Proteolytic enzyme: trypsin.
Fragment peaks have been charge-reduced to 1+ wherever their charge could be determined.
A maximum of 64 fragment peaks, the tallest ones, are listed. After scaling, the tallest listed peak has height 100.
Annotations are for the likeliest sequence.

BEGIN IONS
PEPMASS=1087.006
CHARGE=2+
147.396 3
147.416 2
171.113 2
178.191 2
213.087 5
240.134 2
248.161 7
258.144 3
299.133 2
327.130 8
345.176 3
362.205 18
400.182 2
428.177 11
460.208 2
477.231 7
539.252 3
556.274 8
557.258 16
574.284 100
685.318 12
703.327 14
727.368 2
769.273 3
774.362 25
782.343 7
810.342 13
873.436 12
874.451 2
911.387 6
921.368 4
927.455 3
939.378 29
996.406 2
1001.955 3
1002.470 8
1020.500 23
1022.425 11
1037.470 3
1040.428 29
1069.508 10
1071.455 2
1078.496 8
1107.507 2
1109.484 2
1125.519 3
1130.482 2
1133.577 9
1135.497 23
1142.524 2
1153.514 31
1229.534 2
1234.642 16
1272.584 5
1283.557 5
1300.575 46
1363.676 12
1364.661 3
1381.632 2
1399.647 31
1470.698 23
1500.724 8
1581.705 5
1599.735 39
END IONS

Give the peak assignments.
y2 +TK (248.161) | y3 +N (362.205) | y4 +D (477.231) | y5 +P (574.284) | y6 +E (703.327) | y7 +A (774.362) | y8 +V (873.436) | y9 +F (1020.500) | y10 +I (1133.577) | y11 +T (1234.642) | y12 +E (1363.676) | y13 +H (1500.724) | y18^2 (1001.955) | y19^2 +A (1037.470) | b2 +VA (171.113) | b3 +S (258.144) | b8 (810.342) | b9 +E (939.378) | b10 +T (1040.428) | b11 +I (1153.514) | b12 +F (1300.575) | b13 +V (1399.647) | b14 +A (1470.698) | b15 +E (1599.735) | y3-NH3 (345.176) | y4-NH3 (460.208) | y5-H2O (556.274) | y5-NH3 (557.258) | y6-H2O (685.318) | b3-H2O (240.134) | b9-H2O (921.368) | b10-H2O (1022.425) | b11-H2O (1135.497) | b12-NH3 (1283.557) | b13-H2O (1381.632) | b15-H2O (1581.705) | a8 (782.343) | a9 (911.387) | a11 (1125.519) | a12 (1272.584) | parent-NH3^2 (1078.496) | int. PD (213.087) | int. PDN (327.130) | int. PDNT (428.177)

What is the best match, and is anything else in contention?
VASANDDHETIFVAEPDNTK
Match probability: 99%
Could also be: none found

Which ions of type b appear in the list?
b2, b3, b8, b9, b10, b11, b12, b13, b14 and b15.

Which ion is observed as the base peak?
You are looking at y5 at m/z 574.284, which corresponds to the last 5 residues (PDNTK), charge 1+.